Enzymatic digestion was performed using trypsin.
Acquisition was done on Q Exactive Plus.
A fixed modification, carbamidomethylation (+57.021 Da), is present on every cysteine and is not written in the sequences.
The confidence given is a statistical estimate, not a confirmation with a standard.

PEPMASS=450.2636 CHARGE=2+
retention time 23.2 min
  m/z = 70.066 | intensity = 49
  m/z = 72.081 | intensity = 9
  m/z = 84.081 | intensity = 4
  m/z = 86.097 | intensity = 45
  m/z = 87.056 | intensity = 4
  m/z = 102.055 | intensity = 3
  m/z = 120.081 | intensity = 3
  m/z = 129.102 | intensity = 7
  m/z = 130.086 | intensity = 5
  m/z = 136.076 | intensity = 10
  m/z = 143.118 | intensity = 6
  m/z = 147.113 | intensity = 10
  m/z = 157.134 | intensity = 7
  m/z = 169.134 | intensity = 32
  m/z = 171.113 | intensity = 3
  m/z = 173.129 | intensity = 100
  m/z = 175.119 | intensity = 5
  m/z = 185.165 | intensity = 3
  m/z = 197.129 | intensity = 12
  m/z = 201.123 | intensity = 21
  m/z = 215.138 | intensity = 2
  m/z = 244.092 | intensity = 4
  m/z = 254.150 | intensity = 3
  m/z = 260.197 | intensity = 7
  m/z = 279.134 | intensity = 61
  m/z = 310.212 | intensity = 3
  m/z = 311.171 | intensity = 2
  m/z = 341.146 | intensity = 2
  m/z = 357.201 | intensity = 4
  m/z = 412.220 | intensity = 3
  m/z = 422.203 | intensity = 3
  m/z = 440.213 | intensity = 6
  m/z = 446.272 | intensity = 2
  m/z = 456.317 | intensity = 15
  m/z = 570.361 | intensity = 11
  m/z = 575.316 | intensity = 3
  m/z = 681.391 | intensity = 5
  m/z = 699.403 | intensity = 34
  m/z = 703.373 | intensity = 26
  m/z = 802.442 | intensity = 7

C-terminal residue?
It is lysine (K).

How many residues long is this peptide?
Its length is 8 residues.

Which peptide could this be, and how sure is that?
SLENPVLK
Confidence: 99%
Runners-up: none

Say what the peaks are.
y1 +K (147.113) | y2 +L (260.197) | y4 +PV (456.317) | y5 +N (570.361) | y6 +E (699.403) | b2 +SL (201.123) | y1-H2O (129.102) | y1-NH3 (130.086) | y6-H2O (681.391) | a2 (173.129) | int. PV-CO (169.134) | int. PV (197.129) | int. EN (244.092) | int. PVL (310.212) | int. NPV (311.171) | int. ENP (341.146) | int. ENPV (440.213) | imm(P) (70.066) | imm(V) (72.081) | imm(K-NH3) (84.081) | imm(L/I) (86.097) | imm(N) (87.056) | imm(E) (102.055)